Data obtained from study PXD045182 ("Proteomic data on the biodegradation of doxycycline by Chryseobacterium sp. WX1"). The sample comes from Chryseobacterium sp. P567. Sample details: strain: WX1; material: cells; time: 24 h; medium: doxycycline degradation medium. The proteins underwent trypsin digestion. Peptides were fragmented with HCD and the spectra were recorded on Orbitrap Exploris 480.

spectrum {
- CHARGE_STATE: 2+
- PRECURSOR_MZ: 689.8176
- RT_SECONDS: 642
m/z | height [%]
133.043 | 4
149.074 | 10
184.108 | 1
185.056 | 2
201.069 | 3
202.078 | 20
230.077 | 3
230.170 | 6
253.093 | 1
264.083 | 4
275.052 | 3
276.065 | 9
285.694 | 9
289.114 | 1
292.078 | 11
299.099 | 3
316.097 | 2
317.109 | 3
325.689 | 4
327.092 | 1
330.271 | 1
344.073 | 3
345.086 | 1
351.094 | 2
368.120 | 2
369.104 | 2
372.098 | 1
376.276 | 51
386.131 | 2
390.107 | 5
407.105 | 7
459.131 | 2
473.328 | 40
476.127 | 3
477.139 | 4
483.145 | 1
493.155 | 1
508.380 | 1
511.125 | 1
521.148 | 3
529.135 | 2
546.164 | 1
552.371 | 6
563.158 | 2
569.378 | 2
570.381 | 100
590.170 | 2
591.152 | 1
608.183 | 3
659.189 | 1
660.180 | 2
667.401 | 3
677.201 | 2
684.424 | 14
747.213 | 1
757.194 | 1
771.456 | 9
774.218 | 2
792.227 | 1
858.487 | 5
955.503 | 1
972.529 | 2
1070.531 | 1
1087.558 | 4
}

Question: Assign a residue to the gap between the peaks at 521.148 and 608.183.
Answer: Observed 87.035, residue mass 87.032, matched to serine (S).

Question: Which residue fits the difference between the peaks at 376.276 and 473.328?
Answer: Observed 97.052, residue mass 97.053, matched to proline (P).

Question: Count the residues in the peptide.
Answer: 10 residues.

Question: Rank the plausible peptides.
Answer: MC(cam)DNSSNPPK(tmt) - 99%

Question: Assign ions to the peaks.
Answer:
133.043 → immonium C(cam)
230.077 → int DN
230.170 → intact tag
264.083 → a2
276.065 → int C(cam)D
289.114 → int NSS
292.078 → b2
299.099 → int DNS-H2O
317.109 → int DNS
376.276 → y1
390.107 → int C(cam)DN
407.105 → b3
473.328 → y2
477.139 → int C(cam)DNS
493.155 → a4
521.148 → b4
552.371 → y3-H2O
570.381 → y3
590.170 → b5-H2O
591.152 → b5-NH3
608.183 → b5
667.401 → y4-NH3
677.201 → b6-H2O
684.424 → y4
771.456 → y5
792.227 → b7-NH3
858.487 → y6
955.503 → y7-NH3
972.529 → y7
1070.531 → y8-NH3
1087.558 → y8